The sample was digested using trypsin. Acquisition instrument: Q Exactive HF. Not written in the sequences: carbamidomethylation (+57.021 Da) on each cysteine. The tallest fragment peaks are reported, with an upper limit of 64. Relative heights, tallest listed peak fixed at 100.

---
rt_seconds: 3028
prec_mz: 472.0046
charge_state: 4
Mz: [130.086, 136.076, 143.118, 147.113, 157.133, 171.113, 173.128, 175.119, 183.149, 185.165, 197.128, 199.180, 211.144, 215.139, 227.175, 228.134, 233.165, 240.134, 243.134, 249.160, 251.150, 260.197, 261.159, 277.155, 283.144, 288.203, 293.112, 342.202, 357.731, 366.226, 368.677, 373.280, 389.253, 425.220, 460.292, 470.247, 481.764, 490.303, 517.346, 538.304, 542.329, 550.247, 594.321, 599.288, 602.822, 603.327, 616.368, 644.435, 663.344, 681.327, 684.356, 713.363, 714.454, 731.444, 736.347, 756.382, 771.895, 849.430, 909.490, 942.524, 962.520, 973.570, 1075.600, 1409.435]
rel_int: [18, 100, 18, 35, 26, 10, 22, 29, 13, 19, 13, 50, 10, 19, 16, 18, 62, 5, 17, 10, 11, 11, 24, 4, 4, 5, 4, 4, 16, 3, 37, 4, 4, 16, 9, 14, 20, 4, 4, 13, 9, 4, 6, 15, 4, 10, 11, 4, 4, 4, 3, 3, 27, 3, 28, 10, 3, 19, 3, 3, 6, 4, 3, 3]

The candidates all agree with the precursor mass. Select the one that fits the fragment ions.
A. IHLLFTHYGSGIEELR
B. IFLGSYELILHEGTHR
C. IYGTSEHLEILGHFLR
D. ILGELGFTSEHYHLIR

B

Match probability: 99%
Fragment assignments: 175.119 y1, 470.247 y4, 599.288 y5, 736.347 y6, 368.677 y6^2, 849.430 y7, 425.220 y7^2, 962.520 y8, 481.764 y8^2, 1075.600 y9, 538.304 y9^2, 602.822 y10^2, 684.356 y11^2, 756.382 y13^2, 261.159 b2, 663.344 b6-H2O, 233.165 a2, 143.118 internal-LG-CO, 171.113 internal-LG, 199.180 internal-LI-CO, 215.139 internal-EL-CO, 227.175 internal-LI, 243.134 internal-EL, 251.150 internal-LH, 293.112 internal-YE, 136.076 imm(Y)